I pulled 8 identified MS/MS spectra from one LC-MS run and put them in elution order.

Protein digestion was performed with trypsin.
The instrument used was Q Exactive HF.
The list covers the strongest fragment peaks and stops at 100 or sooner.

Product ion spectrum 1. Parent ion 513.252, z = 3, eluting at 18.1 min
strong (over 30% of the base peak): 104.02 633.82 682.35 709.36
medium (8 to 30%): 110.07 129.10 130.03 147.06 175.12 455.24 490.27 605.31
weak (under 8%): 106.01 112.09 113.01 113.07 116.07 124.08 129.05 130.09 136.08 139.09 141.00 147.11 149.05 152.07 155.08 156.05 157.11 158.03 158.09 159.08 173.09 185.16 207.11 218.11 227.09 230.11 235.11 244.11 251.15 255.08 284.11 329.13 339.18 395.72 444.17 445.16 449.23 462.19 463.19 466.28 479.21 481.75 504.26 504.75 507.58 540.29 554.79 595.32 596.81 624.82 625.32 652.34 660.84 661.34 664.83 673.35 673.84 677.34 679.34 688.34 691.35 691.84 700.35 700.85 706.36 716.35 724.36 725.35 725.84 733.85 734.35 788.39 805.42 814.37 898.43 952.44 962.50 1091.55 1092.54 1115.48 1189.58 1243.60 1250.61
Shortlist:
1) C[+71.0371]PGTEVREEYKR | 0.90
Marked peaks: Imm-R-NH3 = 112.09 | Imm-Y = 136.08 | a1 = 147.06 | y1-H2O = 157.11 | y1-NH3 = 158.09 | y1 = 175.12 | a2 = 244.11 | b3 = 329.13 | y11+++ = 455.24 | y3 = 466.28 | y7-NH3++ = 481.75 | y7++ = 490.27 | parent-NH3+++ = 507.58 | y8++ = 554.79 | y4 = 595.32 | y9-NH3++ = 596.81 | y9++ = 605.31 | y10-H2O++ = 624.82 | y10-NH3++ = 625.32 | y10++ = 633.82 | y11-H2O++ = 673.35 | y11-NH3++ = 673.84 | y11++ = 682.35 | y5-H2O = 706.36 | y5 = 724.36 | y7-NH3 = 962.50 | y8-NH3 = 1091.55

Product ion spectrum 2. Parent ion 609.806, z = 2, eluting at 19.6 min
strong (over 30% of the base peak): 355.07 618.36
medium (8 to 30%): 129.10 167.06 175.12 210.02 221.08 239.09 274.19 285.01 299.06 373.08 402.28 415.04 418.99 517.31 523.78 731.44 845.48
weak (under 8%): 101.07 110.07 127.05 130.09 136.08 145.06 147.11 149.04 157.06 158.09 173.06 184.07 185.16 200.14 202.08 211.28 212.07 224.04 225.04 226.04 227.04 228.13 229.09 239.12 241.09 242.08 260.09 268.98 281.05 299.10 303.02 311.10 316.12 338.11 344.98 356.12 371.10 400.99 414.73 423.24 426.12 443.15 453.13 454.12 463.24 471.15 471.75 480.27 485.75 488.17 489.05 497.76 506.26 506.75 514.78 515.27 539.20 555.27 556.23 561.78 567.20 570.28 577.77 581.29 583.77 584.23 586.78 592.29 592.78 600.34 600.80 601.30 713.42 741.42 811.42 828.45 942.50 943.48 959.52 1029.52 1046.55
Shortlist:
1) GDSNNLTDKVR | 0.99
Marked peaks: a2 = 145.06 | y1-NH3 = 158.09 | b2 = 173.06 | y1 = 175.12 | b3-H2O = 242.08 | b3 = 260.09 | y2 = 274.19 | internal-SNN = 316.12 | b4-H2O = 356.12 | y3 = 402.28 | y7-NH3++ = 414.73 | y7++ = 423.24 | b5-NH3 = 471.15 | y8-NH3++ = 471.75 | y8++ = 480.27 | b5 = 488.17 | y9-H2O++ = 514.78 | y9-NH3++ = 515.27 | y4 = 517.31 | y9++ = 523.78 | y10++ = 581.29 | b6-NH3 = 584.23 | parent-H2O++ = 600.80 | parent-NH3++ = 601.30 | y5 = 618.36 | y6 = 731.44 | y7-NH3 = 828.45 | y7 = 845.48 | y8-NH3 = 942.50 | y8 = 959.52 | y9-NH3 = 1029.52 | y9 = 1046.55

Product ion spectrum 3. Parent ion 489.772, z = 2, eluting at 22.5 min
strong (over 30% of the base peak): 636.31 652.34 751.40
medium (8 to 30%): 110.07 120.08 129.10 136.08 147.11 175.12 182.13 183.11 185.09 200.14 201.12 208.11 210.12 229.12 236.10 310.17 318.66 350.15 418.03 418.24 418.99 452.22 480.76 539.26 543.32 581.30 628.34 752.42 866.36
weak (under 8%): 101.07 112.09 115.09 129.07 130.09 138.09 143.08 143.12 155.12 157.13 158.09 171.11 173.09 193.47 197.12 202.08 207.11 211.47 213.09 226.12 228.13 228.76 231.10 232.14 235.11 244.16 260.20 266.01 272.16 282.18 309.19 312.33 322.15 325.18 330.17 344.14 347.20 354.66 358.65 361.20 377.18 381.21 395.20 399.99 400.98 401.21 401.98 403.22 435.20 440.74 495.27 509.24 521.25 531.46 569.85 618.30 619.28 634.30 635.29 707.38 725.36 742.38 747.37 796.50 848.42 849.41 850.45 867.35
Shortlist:
1) QVVAYATAR | 0.99
Marked peaks: a1 = 101.07 | Imm-R-NH3 = 112.09 | Imm-Y = 136.08 | y1-NH3 = 158.09 | y1 = 175.12 | a2 = 200.14 | b2-H2O = 210.12 | b2 = 228.13 | b3-H2O = 309.19 | b3-NH3 = 310.17 | y3-NH3 = 330.17 | y3 = 347.20 | b4-NH3 = 381.21 | y4-NH3 = 401.21 | y4 = 418.24 | parent-H2O++ = 480.76 | y5 = 581.30 | y6 = 652.34
Probable second peptide in the scan: LDDPSGYGR (2+), giving b2 = 229.12 | y2 = 232.14 | b3 = 344.14 | y3 = 395.20 | y4 = 452.22 | y5 = 539.26 | y6 = 636.31 | y8 = 866.36

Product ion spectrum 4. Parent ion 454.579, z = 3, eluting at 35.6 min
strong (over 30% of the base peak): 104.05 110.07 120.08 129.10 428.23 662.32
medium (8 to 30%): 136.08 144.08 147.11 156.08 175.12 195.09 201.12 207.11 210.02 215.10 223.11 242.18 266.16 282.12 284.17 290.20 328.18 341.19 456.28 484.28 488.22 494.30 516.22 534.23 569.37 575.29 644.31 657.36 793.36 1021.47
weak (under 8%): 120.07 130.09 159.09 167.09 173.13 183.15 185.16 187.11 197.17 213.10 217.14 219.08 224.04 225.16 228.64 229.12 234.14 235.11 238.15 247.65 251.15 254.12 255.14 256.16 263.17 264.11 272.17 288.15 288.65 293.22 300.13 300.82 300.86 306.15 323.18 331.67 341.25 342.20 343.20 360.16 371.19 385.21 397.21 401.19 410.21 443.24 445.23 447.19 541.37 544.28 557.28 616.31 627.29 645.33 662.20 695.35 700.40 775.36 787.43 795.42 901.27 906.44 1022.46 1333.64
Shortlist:
1) LKVDLMSFSGHK | 0.99
Marked peaks: Imm-M = 104.05 | Imm-H = 110.07 | Imm-F = 120.08 | y1-H2O = 129.10 | y1-NH3 = 130.09 | y1 = 147.11 | internal-GH-CO = 167.09 | internal-VD-CO = 187.11 | internal-GH = 195.09 | internal-DL-CO = 201.12 | internal-SF-CO = 207.11 | internal-VD = 215.10 | internal-MS = 219.08 | b2-NH3 = 225.16 | b4++ = 228.64 | internal-DL = 229.12 | internal-SF = 235.11 | b2 = 242.18 | internal-SGH-H2O = 264.11 | y2-H2O = 266.16 | internal-SGH = 282.12 | y2 = 284.17 | y5++ = 288.15 | y3-H2O = 323.18 | internal-VDL = 328.18 | y6++ = 331.67 | y3 = 341.19 | b3 = 341.25 | internal-KVD = 343.20 | internal-DLM = 360.16 | y4-H2O = 410.21 | y4 = 428.23 | internal-DLMS = 447.19 | b4 = 456.28 | a5 = 541.37 | y5-H2O = 557.28 | b5 = 569.37 | y5 = 575.29 | y11-NH3++ = 616.31 | y6-H2O = 644.31 | y6 = 662.32 | b6 = 700.40 | y7-H2O = 775.36 | b7 = 787.43 | y7 = 793.36 | y8 = 906.44 | y9 = 1021.47

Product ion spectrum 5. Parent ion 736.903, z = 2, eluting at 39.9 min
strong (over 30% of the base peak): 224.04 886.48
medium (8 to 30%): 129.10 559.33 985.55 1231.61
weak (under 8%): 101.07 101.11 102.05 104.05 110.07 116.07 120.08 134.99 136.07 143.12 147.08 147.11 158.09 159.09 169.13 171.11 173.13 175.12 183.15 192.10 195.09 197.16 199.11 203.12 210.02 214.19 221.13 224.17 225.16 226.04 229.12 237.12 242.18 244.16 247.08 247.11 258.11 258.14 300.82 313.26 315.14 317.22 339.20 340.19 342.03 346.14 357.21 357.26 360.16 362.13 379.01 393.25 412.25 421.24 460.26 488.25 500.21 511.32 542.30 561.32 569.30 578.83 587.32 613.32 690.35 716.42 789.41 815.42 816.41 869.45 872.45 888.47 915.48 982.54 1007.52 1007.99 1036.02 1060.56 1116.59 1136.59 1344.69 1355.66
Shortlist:
1) KLDMVPVEC[+71.0371]VIR | 0.90
Marked peaks: a1 = 101.11 | Imm-E = 102.05 | Imm-M = 104.05 | y1-NH3 = 158.09 | y1 = 175.12 | a2 = 214.19 | b2-H2O = 224.17 | b2-NH3 = 225.16 | b2 = 242.18 | b3-H2O = 339.20 | b3-NH3 = 340.19 | internal-DMV = 346.14 | b3 = 357.21 | internal-LDM = 360.16 | a4 = 460.26 | b4 = 488.25 | internal-PVEC[+71.0371] = 500.21 | a5 = 559.33 | y4 = 561.32 | b5 = 587.32 | y5 = 690.35 | y7-NH3 = 869.45 | y7 = 886.48 | y8 = 985.55 | y9 = 1116.59 | y10 = 1231.61 | y11 = 1344.69

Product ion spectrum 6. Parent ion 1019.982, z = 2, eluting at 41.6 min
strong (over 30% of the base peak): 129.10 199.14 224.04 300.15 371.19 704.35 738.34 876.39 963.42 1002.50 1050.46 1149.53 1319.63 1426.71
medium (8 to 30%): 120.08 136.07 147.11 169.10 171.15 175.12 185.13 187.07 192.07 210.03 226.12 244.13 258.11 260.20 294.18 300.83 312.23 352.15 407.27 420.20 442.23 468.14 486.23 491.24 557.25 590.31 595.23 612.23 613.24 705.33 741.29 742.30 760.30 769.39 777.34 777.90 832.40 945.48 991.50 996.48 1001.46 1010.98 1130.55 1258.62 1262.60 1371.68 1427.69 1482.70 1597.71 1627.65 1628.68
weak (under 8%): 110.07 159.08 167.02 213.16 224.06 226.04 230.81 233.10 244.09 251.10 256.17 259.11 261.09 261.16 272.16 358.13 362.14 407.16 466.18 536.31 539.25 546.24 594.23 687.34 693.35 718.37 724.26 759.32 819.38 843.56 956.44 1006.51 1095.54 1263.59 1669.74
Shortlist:
1) DALAADYGIVSSGDNVAC[+71.0371]AR | 0.90
Marked peaks: Imm-Y = 136.07 | a2 = 159.08 | y1 = 175.12 | internal-AL = 185.13 | b2 = 187.07 | internal-IV = 213.16 | internal-ALA = 256.17 | internal-AAD = 258.11 | a3 = 272.16 | b3 = 300.15 | b4 = 371.19 | internal-ADYG = 407.16 | y3 = 420.20 | b5 = 442.23 | y4 = 491.24 | b6-H2O = 539.25 | b6 = 557.25 | y5 = 590.31 | y6 = 704.35 | b8-H2O = 759.32 | b8 = 777.34 | y7 = 819.38 | y8 = 876.39 | y9 = 963.42 | parent-H2O++ = 1010.98 | y10 = 1050.46 | y11 = 1149.53 | y12 = 1262.60 | y13 = 1319.63 | y14 = 1482.70 | y15 = 1597.71

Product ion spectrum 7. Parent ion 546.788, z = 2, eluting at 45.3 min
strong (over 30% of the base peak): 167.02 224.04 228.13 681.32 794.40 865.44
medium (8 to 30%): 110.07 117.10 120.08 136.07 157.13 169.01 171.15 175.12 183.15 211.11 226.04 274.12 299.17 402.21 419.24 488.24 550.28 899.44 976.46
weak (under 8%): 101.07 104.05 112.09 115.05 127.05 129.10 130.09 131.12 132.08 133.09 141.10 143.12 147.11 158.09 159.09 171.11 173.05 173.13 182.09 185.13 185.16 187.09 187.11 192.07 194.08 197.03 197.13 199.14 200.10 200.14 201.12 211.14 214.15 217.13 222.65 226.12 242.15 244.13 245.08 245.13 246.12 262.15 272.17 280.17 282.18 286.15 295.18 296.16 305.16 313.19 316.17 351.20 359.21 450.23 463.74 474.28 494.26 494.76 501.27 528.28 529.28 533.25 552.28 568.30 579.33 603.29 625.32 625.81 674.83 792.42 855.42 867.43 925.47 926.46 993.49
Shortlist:
1) VQALMMPFR | 0.99
Marked peaks: Imm-Q = 101.07 | Imm-M = 104.05 | Imm-R-NH3 = 112.09 | Imm-F = 120.08 | internal-AL-CO = 157.13 | y1-NH3 = 158.09 | y1 = 175.12 | internal-AL = 185.13 | internal-QA = 200.10 | a2 = 200.14 | b2-NH3 = 211.11 | internal-LM-CO = 217.13 | b2 = 228.13 | internal-LM = 245.13 | b3 = 299.17 | y2-NH3 = 305.16 | internal-ALM = 316.17 | y3-NH3 = 402.21 | y3 = 419.24 | y4-NH3 = 533.25 | y4 = 550.28 | y5 = 681.32 | y6 = 794.40 | y7 = 865.44 | y8-NH3 = 976.46 | y8 = 993.49

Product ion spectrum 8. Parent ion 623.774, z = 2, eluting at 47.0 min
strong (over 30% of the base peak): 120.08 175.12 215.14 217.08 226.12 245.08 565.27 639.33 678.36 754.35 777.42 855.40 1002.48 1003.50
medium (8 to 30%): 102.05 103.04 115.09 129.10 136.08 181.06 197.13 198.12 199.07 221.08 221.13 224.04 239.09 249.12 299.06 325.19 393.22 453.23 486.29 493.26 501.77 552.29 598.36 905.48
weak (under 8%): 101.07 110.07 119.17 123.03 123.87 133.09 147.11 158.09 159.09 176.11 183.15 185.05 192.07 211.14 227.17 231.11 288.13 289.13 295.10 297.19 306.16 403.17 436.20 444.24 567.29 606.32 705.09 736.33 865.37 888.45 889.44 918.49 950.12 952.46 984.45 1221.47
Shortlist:
1) DEFTDSVFMR | 0.99
Marked peaks: Imm-E = 102.05 | Imm-F = 120.08 | y1-NH3 = 158.09 | y1 = 175.12 | a2 = 217.08 | internal-FT-CO = 221.13 | internal-FT-H2O = 231.11 | b2 = 245.08 | internal-FT = 249.12 | y2-NH3 = 289.13 | y2 = 306.16 | y3-NH3 = 436.20 | y3 = 453.23 | y4 = 552.29 | y5 = 639.33 | y6 = 754.35 | y7 = 855.40 | y8-H2O = 984.45